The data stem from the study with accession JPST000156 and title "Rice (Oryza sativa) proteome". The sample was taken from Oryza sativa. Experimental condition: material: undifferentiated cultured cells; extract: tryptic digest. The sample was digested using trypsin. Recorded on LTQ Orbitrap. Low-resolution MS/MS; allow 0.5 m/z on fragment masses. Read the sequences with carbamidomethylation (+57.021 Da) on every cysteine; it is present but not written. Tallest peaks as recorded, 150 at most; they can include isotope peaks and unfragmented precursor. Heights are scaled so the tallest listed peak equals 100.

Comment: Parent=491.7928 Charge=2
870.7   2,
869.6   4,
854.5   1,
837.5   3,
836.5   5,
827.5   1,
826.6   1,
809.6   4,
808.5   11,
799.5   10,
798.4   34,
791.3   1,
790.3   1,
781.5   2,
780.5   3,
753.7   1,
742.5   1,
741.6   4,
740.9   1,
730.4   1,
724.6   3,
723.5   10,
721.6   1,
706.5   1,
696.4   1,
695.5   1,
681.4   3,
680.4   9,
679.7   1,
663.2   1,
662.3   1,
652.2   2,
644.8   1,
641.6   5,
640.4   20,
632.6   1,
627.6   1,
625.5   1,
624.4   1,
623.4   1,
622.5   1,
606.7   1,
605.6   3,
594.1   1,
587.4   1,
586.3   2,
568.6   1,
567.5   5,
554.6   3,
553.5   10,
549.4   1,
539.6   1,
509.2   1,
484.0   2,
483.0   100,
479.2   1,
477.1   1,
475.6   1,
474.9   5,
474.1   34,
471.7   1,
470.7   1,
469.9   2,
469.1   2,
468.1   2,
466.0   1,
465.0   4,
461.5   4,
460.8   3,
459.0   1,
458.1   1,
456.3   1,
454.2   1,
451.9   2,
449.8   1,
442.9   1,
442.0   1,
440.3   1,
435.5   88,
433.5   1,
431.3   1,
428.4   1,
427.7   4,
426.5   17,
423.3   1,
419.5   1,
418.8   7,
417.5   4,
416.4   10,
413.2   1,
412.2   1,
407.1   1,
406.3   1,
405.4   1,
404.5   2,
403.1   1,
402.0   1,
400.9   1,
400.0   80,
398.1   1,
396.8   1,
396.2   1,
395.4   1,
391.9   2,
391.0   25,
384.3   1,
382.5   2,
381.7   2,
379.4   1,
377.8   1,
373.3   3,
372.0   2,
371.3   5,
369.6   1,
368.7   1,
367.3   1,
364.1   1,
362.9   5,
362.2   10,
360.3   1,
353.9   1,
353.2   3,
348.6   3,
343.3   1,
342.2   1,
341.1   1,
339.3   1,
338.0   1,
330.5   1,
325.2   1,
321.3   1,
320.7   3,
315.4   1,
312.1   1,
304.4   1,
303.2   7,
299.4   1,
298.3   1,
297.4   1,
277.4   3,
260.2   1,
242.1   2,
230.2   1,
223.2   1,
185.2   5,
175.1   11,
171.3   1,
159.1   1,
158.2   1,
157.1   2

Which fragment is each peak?
* 175.1 = y1
* 303.2 = y2
* 416.4 = y3
* 553.5 = y4
* 640.4 = y5
* 741.6 = y6
* 371.3 = y6²⁺
* 798.4 = y7
* 400.0 = y7²⁺
* 869.6 = y8
* 435.5 = y8²⁺
* 185.2 = b2
* 567.5 = b6
* 680.4 = b7
* 808.5 = b8
* 723.5 = y6-H2O
* 362.2 = y6-H2O²⁺
* 391.0 = y7-H2O²⁺
* 426.5 = y8-H2O²⁺
* 483.0 = p-H2O²⁺
* 417.5 = y3 iso1
* 554.6 = y4 iso1
* 568.6 = b6 iso1
* 641.6 = y5 iso1
* 681.4 = b7 iso1
* 724.6 = y6-H2O iso1
* 742.5 = y6 iso1
* 799.5 = y7 iso1
* 809.6 = b8 iso1
* 870.7 = y8 iso1

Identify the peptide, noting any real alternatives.
IAGTSHLKR
How sure: 99%